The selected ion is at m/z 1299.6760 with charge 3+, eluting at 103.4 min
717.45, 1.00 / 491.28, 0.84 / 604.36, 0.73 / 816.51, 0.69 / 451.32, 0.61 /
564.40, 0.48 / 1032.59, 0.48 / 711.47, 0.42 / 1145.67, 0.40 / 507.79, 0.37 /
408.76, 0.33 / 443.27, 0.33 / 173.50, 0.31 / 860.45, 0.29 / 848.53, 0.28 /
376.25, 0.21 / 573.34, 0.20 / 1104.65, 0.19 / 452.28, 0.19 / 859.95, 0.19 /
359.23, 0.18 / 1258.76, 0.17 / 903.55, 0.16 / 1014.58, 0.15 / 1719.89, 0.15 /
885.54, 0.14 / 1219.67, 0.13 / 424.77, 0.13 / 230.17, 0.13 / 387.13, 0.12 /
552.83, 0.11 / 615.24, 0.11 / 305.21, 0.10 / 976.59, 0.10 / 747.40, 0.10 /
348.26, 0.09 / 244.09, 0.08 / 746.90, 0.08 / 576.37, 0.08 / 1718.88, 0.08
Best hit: (tmtpro)-ADIIVSELLGSFADNELSPEC(cam)LDGAQHFLK(tmtpro)
ID confidence: confident
Chemical formula: C161[13C]14H276N38[15N]4O55S | Theoretical neutral mass: 3896.0163 Da | Bond coverage: 18 of 29 | Source protein: Protein arginine N-methyltransferase 5 (Prmt5, A6KGU5)
Fragment ions: y1 451.32; y2 564.40; y3 711.47; y4 848.53; y4²⁺ 424.77; y5 976.59; y7 1104.65; y7²⁺ 552.83; y8 1219.67; y10²⁺ 746.90; y12 1718.88; y12²⁺ 859.95; b1 376.25; b2 491.28; b3 604.36; b4 717.45; b5 816.51; b6 903.55; b7 1032.59; b8 1145.67; b9 1258.76; b6-H2O 885.54; b7-H2O 1014.58; a1 348.26; a3 576.37; int. NE 244.09; int. PEC(cam) 387.13; int. PEC(cam)LD 615.24; whole tag 305.21; y10²⁺+i 747.40; y12²⁺+i 860.45; y12+i 1719.89

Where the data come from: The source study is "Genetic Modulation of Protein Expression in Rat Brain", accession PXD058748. The specimen is from Rattus norvegicus. Sample conditions: material: whole brain. The digesting enzyme was trypsin. Tandem mass spectra were obtained on Orbitrap Fusion by means of HCD fragmentation.